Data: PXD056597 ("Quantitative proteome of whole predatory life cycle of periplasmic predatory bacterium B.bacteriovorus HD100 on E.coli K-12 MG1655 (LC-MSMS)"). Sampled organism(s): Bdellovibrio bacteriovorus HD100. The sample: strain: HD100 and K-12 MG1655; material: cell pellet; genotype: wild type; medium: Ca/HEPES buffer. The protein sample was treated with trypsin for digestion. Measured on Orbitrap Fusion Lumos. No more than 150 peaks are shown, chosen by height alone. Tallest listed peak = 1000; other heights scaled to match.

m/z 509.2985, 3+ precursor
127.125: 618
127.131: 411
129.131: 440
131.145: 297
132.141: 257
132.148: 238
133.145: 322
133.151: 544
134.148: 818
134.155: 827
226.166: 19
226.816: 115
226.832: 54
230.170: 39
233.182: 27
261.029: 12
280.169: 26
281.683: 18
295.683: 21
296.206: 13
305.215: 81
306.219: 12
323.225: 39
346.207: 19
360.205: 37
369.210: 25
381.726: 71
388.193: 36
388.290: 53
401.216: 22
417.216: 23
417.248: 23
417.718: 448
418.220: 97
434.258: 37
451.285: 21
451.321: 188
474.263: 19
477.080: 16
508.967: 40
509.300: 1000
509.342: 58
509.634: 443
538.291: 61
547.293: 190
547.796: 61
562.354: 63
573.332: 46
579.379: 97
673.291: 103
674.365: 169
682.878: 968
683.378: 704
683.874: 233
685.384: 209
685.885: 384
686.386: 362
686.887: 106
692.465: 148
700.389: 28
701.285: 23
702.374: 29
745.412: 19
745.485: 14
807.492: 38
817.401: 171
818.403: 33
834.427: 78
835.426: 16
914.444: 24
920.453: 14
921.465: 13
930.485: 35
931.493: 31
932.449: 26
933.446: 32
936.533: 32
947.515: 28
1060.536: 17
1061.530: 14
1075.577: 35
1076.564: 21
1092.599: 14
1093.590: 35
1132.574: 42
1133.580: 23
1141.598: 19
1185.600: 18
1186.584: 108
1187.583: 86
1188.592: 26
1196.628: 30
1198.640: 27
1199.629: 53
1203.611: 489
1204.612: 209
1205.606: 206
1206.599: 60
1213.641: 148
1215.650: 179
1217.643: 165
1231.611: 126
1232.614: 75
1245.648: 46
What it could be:
1. [+304.2071]-EREDLQK[+304.2071]	99%
Mods: a TMTpro tag on the N-terminus and a TMTpro tag on K7 | Elemental formula: C53[13C]14H114N14[15N]4O21 | Theoretical neutral mass: 1524.8757 Da | Error: -1.3 ppm | Share of listed intensity explained: 55% | Protein match: Uncharacterized protein (Bd0794, Q6MPQ3) | Protein positions: 205-211
Peak annotations: 451.32 (y1), 226.17 (y1++), 579.38 (y2), 692.47 (y3), 807.49 (y4), 936.53 (y5), 434.26 (b1), 295.68 (b2++), 360.21 (b3++), 834.43 (b4), 417.72 (b4++), 947.52 (b5), 474.26 (b5++), 1075.58 (b6), 538.29 (b6++), 281.68 (y2-NH3++), 573.33 (b2-NH3), 702.37 (b3-NH3), 817.40 (b4-NH3), 930.49 (b5-NH3), 509.30 (parent+++), 305.22 (cleaved tag), 127.13 (reporter), 127.13 (reporter), 129.13 (reporter), 131.15 (reporter), 132.14 (reporter), 132.15 (reporter), 133.15 (reporter), 133.15 (reporter), 134.15 (reporter), 134.16 (reporter), 306.22 (cleaved tag isotope), 418.22 (b4++ isotope), 509.63 (parent+++ isotope), 818.40 (b4-NH3 isotope), 835.43 (b4 isotope), 931.49 (b5-NH3 isotope)